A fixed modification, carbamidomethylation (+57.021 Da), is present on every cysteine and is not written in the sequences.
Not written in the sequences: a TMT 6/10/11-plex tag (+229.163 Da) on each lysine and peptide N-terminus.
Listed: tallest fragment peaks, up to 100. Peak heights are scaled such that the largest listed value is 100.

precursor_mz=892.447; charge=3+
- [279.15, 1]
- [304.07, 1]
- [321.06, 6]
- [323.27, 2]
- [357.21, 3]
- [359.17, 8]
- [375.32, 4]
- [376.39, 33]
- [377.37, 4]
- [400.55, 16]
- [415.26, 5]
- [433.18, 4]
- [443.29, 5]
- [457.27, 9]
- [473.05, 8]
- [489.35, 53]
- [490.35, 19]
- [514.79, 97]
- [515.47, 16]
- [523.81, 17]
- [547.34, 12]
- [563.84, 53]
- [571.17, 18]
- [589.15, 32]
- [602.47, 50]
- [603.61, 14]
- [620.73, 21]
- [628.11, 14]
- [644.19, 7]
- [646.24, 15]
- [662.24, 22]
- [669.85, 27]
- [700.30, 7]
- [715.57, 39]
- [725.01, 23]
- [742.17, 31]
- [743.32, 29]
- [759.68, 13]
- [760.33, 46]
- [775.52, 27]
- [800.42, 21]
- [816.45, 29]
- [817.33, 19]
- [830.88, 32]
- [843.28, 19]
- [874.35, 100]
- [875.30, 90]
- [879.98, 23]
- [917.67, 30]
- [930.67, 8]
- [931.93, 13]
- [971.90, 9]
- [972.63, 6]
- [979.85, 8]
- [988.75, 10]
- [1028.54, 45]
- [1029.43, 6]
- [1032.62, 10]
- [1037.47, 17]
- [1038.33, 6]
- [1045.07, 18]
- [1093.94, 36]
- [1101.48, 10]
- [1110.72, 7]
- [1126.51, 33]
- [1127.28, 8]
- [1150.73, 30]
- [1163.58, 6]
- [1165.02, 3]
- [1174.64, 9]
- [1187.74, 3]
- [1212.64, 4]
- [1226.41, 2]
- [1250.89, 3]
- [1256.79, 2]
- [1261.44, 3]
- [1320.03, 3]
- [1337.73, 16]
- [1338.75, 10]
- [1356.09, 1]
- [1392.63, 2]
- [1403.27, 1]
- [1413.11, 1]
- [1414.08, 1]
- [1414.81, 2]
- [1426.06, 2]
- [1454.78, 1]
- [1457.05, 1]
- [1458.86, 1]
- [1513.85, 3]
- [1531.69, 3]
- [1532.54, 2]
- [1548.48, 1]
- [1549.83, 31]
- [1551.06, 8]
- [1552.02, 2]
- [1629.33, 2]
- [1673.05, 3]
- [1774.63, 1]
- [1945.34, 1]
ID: ERS(+79.97)ESLDPDSSMDTTLILK (confidence 98%)
Mods: phosphorylation on S3
Molecular formula: C104[13C]8H190N25[15N]2O43PS
Calculated mass: 2674.3178 Da
Backbone bonds with an ion: 11 of 18
Protein: Centrosomal protein of 170 kDa (CEP170, Q5SW79)
Position in protein: 877-895
Protein's organism: Homo sapiens
Precursor neutral mass: 2674.319 Da
Order taken from the database: E1-D7, P8-D9
Labelled peaks: 357.21 [b4-H3PO4++], 376.39 [y1], 377.37 [y1 13C], 457.27 [b6-H3PO4++], 489.35 [y2], 490.35 [y2 13C], 514.79 [b7-H3PO4++], 602.47 [y3], 603.61 [y3 13C], 620.73 [b9-H3PO4++], 669.85 [b9++ or y10++], 715.57 [y4], 775.52 [y12++], 800.42 [b5-H3PO4], 816.45 [y5], 817.33 [y5 13C], 830.88 [b13-H3PO4++], 879.98 [b13++], 917.67 [y6], 930.67 [b14++], 931.93 [b15-H3PO4++], 971.90 [b15-H2O++], 988.75 [b16-H3PO4++ or y16-H2O++], 1028.54 [b7-H3PO4], 1029.43 [b7-H3PO4 13C], 1032.62 [y7], 1037.47 [b16++], 1045.07 [b17-H3PO4++], 1093.94 [b17++], 1101.48 [b18-H3PO4++], 1126.51 [b7], 1150.73 [b18++], 1163.58 [y8], 1250.89 [y9], 1337.73 [y10], 1338.75 [y10 13C], 1414.81 [b11-H3PO4], 1549.83 [y12]

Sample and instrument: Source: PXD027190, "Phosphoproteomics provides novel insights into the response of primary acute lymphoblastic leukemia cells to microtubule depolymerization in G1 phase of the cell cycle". The sample originates from Homo sapiens. Conditions of this sample: strain: ALL-5 primary acute lymphoblastic leukemia cells; material: cells (G1 phase, elutriated); health: acute lymphoblastic leukemia; medium: Iscove's Modified Dulbecco's Medium with supplements; extract: phosphopeptide enriched (TiO2 and Fe-NTA). The digest was prepared with trypsin. For these measurements the instrument was Orbitrap Fusion Lumos. Fragments were measured at unit resolution, so match them within 0.5 m/z.